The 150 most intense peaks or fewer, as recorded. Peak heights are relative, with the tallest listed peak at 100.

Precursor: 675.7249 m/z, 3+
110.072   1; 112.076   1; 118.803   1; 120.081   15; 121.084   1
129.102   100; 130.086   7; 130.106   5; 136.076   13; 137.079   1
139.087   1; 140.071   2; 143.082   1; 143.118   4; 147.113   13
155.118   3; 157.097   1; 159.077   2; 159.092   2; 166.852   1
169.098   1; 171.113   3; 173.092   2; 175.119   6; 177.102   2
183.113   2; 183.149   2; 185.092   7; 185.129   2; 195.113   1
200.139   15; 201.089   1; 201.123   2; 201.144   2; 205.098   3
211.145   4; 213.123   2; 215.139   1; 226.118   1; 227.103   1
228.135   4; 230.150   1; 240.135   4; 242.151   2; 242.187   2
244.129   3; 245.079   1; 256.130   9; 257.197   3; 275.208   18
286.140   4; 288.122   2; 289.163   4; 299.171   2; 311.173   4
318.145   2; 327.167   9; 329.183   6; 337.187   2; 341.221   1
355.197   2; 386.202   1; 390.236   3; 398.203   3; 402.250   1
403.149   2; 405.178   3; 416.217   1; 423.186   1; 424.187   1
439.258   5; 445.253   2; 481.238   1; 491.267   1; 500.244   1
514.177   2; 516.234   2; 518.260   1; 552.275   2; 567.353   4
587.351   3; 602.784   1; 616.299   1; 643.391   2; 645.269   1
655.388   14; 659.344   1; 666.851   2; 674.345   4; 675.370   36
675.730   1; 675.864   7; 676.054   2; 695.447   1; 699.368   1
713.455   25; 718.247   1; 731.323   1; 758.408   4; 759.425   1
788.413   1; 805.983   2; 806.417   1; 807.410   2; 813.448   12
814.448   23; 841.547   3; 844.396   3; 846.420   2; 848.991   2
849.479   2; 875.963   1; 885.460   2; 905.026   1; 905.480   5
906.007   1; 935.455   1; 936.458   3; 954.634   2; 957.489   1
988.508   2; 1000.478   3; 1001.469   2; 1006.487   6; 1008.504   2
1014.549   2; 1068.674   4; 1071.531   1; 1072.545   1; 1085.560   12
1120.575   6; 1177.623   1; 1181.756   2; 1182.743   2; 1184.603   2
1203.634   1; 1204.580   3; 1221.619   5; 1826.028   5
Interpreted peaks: y1 +K = 147.113; y2 +K = 275.208; y3 +D = 390.236; y6 +PLI = 713.455; y7 +K = 841.547; y8 +L = 954.634; y9 +N = 1068.674; y10 +L = 1181.756; y15++ = 848.991; y16 +E = 1826.028; b2 +AK = 200.139; b3 +E = 329.183; b4 +S = 416.217; b5++ +A = 244.129; b6 +Q[Deamidated] = 616.299; b7 +D = 731.323; b8 +I = 844.396; b9 +L = 957.489; b10 +N = 1071.531; b11 +L = 1184.603; y1-H2O = 129.102; y1-NH3 = 130.086; y2-H2O = 257.197; y6-H2O = 695.447; b2-NH3 = 183.113; b3-H2O = 311.173; b4-H2O = 398.203; internal ILN = 341.221; internal PLID = 439.258; internal PLIDK = 567.353; y1-H2O iso1 = 130.106; b2 iso1 = 201.144
Candidates:
1) AKESAQ[Deamidated]DILNLKPLIDKK (confidence 0.95)
PTMs: deamidation on Q6
Molecular formula: C90H157N23O29
Calculated monoisotopic mass: 2024.1518 Da
Error: +0.5 ppm
Explained intensity: 42%
Bond coverage: 14 of 17
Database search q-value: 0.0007
From protein: Uncharacterized protein (BRADI_1g25430v3, A0A2K2DL14)
Location: 172-189
Protein's organism: Brachypodium distachyon
Precursor neutral mass: 2024.153 Da

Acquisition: Material from Brachypodium distachyon was analysed. Sample details: material: leaf; health: healthy; extract: co-immunoprecipitation eluate, in-gel trypsin digest. Protease: trypsin. The mass spectrometer used for acquisition was Q Exactive HF. Charge deconvolution was applied to those fragments whose charge was readable.